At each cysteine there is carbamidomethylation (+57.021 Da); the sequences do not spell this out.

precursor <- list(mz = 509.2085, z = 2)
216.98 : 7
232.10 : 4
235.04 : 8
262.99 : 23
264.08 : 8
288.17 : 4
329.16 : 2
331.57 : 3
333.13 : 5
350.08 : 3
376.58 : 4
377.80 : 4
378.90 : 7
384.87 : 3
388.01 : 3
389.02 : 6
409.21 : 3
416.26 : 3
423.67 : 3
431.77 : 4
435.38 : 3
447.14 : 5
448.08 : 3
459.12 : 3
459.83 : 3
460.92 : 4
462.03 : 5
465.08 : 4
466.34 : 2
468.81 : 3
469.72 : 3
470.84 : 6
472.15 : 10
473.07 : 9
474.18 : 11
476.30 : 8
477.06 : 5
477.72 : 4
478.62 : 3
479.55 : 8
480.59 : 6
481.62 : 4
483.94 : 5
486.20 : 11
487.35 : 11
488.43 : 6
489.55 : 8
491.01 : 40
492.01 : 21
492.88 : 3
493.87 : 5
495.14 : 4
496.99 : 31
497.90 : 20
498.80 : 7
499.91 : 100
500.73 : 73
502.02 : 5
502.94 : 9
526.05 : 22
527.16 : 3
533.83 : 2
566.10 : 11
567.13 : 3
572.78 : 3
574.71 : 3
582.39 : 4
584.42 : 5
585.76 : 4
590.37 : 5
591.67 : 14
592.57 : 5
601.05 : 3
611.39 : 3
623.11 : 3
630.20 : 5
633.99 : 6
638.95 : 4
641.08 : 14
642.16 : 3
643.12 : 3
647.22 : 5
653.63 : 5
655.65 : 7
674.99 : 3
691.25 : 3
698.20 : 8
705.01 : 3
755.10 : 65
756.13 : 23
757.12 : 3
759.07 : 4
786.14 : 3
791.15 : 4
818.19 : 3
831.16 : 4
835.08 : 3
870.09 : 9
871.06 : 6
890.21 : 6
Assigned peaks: 235.04: a2; 262.99: b2; 492.01: b5; 492.88: b5 M+1; 499.91: precursor-18^2+; 526.05: y4; 527.16: y4 M+1; 623.11: y5-18; 641.08: y5; 642.16: y5 M+1; 698.20: y6; 755.10: y7; 756.13: y7 M+1; 786.14: b7; 870.09: y8; 871.06: y8 M+1
What it could be:
- FDGGDFM[+15.9949]GR (prob. 0.99)
Modified residues: oxidation on M7 | Chemical formula: C43H60N12O15S | Calculated mass: 1016.4022 Da | Mass error: +0.3 ppm | Share of listed intensity explained: 36% | Bond coverage: 6 of 8 | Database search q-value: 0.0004 | Source protein: RRM domain-containing protein (KP509_11G096500, A0A8T2TXL3)

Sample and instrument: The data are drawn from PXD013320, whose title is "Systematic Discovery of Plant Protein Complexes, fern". Origin (species): Ceratopteris richardii. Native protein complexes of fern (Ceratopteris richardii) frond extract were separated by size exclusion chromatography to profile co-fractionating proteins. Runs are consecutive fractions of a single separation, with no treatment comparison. The proteins underwent trypsin digestion. Mass spectrometer: Orbitrap Fusion. The fragment scans are low resolution (about ±0.5 m/z).